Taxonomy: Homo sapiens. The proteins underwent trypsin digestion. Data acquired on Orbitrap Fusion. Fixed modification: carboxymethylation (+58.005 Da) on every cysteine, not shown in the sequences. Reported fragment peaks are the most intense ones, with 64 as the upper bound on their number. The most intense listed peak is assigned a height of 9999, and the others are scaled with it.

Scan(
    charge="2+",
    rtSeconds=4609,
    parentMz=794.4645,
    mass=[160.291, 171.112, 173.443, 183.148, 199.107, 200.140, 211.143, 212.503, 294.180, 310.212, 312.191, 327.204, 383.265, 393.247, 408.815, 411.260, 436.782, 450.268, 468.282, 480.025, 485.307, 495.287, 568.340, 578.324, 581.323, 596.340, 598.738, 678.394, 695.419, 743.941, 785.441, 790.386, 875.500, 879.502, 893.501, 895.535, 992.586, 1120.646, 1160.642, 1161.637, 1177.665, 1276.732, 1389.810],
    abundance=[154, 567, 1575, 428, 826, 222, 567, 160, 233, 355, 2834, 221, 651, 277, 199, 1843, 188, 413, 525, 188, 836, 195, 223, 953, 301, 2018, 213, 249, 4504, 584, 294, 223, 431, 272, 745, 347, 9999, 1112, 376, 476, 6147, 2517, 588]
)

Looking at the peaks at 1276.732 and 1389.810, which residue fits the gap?
The residue matching the gap of 113.078 is leucine or isoleucine (L/I), residue mass 113.084.

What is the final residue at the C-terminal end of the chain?
That is leucine or isoleucine (L/I).

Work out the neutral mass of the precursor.
Mass (neutral) 1586.914 Da, computed as (m/z − 1.00728) × 2.

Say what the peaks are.
695.42 [y7] | 895.54 [y9] | 992.59 [y10] | 1120.65 [y11] | 1177.67 [y12] | 1276.73 [y13] | 1389.81 [y14] | 743.94 [y15^2] | 199.11 [b2] | 312.19 [b3] | 411.26 [b4] | 468.28 [b5] | 596.34 [b6] | 893.50 [b9] | 678.39 [y7-NH3] | 1160.64 [y12-NH3] | 294.18 [b3-H2O] | 393.25 [b4-H2O] | 450.27 [b5-H2O] | 578.32 [b6-H2O] | 875.50 [b9-H2O] | 171.11 [a2] | 383.27 [a4] | 183.15 [int PI-CO] | 211.14 [int PI] | 310.21 [int PIV] | 1161.64 [y12-NH3 13C]

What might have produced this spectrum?
TPIVGQPSIPGGPVRL
Assignment confidence: 99%

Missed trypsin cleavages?
1 found, after R15.

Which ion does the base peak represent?
The m/z 992.586 peak is y10, meaning the last 10 residues (PSIPGGPVRL), charge 1+.

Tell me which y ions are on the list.
y7, y9, y10, y11, y12, y13, y14 and y15.

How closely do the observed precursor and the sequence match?
The error is 0.0 ppm relative to the theoretical m/z of 794.4645.